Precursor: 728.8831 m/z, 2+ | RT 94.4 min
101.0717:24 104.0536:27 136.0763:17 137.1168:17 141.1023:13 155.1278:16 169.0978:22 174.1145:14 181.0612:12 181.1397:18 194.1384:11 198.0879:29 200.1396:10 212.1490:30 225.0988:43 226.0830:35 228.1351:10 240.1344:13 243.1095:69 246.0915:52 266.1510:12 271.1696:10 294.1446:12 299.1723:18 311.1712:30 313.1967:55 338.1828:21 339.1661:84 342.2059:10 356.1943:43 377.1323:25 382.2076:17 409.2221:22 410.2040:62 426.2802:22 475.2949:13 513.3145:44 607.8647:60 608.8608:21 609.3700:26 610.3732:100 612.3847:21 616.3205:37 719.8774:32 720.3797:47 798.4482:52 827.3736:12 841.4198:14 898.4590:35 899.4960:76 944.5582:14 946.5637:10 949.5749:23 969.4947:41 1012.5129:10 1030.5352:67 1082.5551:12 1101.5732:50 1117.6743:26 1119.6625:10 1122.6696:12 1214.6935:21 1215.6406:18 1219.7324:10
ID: QNLAMTGEVSLTGK(+8.01) (confident)
Mods: a heavy SILAC label on K14
Precursor error: +2.3 ppm
Bonds covered: 11 of 13
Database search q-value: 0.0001
Source protein: Lon protease homolog, mitochondrial (LONP1, P36776)
Position in protein: 875-888
Protein's organism: Homo sapiens
Neutral mass: 1455.752 Da
Order taken from the database: Q1-N2, G7-E8
Fragment assignments: y1 at 155.1278 | y2 at 212.1490 | y3 at 313.1967 | y4 at 426.2802 | y5 at 513.3145 | y6 at 612.3847 | y8 at 798.4482 | y9 at 899.4960 | y10 at 1030.5352 | y11 at 1101.5732 | b2 at 243.1095 | b3 at 356.1943 | y1-H2O at 137.1168 | y2-H2O at 194.1384 | b2-H2O at 225.0988 | b2-NH3 at 226.0830 | b3-H2O at 338.1828 | b3-NH3 at 339.1661 | b4-H2O at 409.2221 | b4-NH3 at 410.2040 | b8-H2O at 827.3736 | a1 at 101.0717 | p-H2O++ at 719.8774 | int. NL-CO at 200.1396 | int. NL at 228.1351 | int. NLA at 299.1723 | M immonium at 104.0536 | p-H2O++ 13C at 720.3797

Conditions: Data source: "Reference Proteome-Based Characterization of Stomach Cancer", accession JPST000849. The sample analysed here came from Homo sapiens. Cleavage enzyme: trypsin. Instrument: Q Exactive; fragmentation: HCD.